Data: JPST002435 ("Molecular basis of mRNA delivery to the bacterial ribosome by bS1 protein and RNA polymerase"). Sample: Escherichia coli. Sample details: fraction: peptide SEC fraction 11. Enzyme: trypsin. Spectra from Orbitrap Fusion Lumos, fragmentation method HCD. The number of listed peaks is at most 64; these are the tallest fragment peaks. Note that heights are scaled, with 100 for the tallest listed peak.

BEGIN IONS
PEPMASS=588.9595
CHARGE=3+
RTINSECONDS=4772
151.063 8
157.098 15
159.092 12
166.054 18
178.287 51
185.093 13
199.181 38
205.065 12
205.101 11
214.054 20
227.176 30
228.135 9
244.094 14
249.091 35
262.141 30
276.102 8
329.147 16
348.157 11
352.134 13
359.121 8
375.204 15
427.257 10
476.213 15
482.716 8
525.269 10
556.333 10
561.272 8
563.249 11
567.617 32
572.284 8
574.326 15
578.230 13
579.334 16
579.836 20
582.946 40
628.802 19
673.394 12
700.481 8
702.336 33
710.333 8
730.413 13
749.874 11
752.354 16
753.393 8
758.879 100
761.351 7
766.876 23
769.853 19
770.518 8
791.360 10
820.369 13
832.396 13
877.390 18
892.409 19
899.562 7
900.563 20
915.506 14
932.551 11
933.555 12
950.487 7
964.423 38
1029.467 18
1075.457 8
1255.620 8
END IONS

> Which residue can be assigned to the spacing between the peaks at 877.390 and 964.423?
The gap amounts to 87.033; the matching residue is serine (S) at residue mass 87.032.

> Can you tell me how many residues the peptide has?
It has 15 residues.

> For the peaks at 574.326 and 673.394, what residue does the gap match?
The step is 99.068; valine (V) has residue mass 99.068 and matches it.

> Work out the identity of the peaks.
immonium W 159.09
y_1 166.05
a_2 199.18
b_2 227.18
int. EAF 348.16
y_2 352.13
int. FVQ 375.20
b_4 427.26
y_8^2 482.72
b_5 574.33
y_4 578.23
b_6 673.39
y_13^2 769.85
y_6 820.37
y_7 877.39
y_8 964.42
y_9-17 1075.46

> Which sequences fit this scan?
LLEAFVQSGNKPEWM(+15.99), 0.98

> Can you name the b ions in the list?
b2, b4, b5 and b6.

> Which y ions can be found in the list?
y1, y2, y4, y6, y7, y8 and y13.

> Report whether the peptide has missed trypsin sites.
Missed sites: 0.

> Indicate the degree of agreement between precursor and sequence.
The deviation from the calculated m/z of 588.9590 is +0.8 ppm.